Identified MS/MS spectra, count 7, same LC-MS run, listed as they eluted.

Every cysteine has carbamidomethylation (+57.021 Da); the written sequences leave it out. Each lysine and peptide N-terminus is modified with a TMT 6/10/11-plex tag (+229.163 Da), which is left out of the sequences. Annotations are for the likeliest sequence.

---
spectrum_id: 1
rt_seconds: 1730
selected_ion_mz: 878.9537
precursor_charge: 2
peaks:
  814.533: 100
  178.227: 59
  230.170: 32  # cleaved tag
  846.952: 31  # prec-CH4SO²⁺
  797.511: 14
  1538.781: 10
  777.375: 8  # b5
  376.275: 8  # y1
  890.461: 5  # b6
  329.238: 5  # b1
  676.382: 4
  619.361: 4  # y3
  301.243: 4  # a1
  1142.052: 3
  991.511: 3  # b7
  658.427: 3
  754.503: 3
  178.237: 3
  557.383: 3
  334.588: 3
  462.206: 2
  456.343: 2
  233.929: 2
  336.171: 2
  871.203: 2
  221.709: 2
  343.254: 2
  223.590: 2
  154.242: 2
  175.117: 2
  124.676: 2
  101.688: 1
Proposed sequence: VNSSCLTM[Oxidation]ENK - 90%
Neutral mass: 1755.893 Da
Residues whose order the peaks leave open: N2-C5, E9-N10

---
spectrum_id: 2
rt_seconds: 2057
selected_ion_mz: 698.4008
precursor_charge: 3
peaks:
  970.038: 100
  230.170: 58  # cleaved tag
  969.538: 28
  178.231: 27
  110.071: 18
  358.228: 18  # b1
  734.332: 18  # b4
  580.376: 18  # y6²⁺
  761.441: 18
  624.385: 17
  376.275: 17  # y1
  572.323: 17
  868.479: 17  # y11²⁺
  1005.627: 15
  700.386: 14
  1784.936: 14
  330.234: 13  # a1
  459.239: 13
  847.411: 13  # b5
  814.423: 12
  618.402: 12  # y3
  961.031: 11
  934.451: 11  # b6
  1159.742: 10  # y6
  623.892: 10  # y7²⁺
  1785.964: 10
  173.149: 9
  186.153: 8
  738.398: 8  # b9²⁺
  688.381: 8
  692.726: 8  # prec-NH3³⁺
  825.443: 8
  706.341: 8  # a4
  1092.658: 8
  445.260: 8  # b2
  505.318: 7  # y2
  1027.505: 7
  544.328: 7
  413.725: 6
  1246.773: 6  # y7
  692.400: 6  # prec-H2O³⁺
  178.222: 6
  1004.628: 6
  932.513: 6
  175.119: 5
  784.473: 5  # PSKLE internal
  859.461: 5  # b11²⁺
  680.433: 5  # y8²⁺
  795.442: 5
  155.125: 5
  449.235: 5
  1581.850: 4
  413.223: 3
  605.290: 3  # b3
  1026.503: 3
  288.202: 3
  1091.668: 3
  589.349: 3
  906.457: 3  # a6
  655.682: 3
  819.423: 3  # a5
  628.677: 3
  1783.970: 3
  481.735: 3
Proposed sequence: QSCELSPSKLEK - 99%
Neutral mass: 2092.181 Da
Residues whose order the peaks leave open: P7-K9

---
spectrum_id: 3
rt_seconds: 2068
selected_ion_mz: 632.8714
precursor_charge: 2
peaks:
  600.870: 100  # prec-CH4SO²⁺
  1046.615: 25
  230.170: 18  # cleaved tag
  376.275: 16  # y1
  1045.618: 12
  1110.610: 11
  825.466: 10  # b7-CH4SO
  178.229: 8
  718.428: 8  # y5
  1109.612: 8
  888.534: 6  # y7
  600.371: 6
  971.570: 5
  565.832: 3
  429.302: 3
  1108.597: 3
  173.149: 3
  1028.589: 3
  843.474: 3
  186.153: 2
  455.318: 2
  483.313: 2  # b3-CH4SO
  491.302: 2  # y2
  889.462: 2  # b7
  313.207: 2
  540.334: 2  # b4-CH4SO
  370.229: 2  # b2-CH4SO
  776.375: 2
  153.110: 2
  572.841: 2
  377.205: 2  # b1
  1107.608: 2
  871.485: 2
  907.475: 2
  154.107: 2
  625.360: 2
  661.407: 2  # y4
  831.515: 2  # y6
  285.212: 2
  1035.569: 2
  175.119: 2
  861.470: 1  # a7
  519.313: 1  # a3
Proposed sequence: M[Oxidation]GIGGLDK - 90%
Neutral mass: 1263.728 Da
Residues whose order the peaks leave open: G5-L6

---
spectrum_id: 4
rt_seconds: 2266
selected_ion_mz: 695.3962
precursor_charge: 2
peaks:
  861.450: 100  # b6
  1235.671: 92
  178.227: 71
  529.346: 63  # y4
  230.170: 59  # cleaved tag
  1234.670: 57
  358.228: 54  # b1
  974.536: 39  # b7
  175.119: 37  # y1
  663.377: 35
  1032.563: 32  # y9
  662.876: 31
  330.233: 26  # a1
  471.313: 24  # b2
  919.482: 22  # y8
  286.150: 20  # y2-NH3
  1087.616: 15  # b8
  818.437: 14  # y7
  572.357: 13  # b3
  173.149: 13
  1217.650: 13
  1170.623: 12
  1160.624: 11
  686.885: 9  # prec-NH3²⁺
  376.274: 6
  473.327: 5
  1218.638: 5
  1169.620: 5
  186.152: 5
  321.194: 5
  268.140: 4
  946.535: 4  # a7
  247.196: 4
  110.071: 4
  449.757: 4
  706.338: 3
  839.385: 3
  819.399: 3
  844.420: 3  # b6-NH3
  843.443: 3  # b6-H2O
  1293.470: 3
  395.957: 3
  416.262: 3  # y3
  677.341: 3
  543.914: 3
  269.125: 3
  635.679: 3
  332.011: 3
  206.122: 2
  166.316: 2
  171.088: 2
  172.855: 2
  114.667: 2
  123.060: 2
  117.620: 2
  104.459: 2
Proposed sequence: QLTSSDLLQR - 99%
Neutral mass: 1388.778 Da
Residues whose order the peaks leave open: S4-D6

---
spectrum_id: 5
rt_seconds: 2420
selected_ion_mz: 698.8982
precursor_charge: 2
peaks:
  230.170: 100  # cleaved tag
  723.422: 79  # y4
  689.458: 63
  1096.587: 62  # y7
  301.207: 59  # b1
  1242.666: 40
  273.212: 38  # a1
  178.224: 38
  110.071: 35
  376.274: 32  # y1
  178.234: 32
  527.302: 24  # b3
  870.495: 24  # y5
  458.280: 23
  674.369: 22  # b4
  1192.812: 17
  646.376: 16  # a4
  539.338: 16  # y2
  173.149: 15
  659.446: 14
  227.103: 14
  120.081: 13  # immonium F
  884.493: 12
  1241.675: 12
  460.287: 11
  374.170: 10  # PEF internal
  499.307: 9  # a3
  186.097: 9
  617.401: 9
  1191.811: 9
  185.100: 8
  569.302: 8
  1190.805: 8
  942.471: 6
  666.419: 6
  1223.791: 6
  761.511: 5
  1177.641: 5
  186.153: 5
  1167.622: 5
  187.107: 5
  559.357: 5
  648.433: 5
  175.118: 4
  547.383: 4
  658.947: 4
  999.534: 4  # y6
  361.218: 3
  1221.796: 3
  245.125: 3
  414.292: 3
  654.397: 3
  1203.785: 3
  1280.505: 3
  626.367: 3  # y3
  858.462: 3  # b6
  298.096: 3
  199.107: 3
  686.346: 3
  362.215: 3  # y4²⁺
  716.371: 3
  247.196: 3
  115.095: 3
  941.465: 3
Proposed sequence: APEFPSYK - 99%
Neutral mass: 1395.782 Da
Residues whose order the peaks leave open: none

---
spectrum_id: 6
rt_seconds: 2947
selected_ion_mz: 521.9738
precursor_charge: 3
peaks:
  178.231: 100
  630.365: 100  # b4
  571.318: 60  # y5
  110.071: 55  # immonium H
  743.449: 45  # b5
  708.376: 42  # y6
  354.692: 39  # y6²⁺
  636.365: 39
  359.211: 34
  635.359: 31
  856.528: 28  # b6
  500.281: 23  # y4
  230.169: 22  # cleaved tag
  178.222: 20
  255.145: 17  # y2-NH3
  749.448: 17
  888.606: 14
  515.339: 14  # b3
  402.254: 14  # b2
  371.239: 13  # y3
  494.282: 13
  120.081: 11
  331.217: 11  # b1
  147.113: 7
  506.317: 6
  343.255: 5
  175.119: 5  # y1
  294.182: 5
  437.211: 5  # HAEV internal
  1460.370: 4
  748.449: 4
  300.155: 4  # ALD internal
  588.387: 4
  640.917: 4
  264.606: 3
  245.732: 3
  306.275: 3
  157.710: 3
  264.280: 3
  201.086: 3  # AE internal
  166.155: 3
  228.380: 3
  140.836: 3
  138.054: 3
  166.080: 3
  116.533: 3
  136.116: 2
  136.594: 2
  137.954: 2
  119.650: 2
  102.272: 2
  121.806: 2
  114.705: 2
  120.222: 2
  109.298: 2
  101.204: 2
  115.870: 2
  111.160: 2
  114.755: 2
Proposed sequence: TALDILHAEVPR - 99%
Neutral mass: 1562.900 Da
Residues whose order the peaks leave open: V10-P11

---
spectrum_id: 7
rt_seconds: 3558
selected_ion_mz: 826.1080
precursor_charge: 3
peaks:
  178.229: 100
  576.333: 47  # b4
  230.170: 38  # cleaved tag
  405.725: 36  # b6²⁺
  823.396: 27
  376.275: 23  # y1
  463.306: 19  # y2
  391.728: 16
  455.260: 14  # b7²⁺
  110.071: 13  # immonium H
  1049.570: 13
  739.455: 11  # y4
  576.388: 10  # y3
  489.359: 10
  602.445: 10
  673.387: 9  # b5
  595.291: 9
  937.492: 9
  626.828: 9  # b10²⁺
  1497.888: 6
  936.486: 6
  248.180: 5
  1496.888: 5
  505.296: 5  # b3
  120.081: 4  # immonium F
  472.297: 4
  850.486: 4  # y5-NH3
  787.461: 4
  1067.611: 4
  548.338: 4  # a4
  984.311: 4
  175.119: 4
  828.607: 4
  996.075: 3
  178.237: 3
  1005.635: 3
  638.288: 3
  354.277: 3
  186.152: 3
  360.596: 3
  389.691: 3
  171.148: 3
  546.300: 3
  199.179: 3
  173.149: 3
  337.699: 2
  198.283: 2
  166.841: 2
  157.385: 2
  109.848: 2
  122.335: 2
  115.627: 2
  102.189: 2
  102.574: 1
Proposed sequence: AFGAPHVVEDEIDQYLSK - 99%
Neutral mass: 2475.302 Da
Residues whose order the peaks leave open: A1-G3, V8-D10, E11-Q14

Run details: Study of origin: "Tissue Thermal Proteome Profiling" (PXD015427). The sample is from Rattus norvegicus. Protease used: trypsin. MS/MS on Q Exactive, fragmentation by HCD.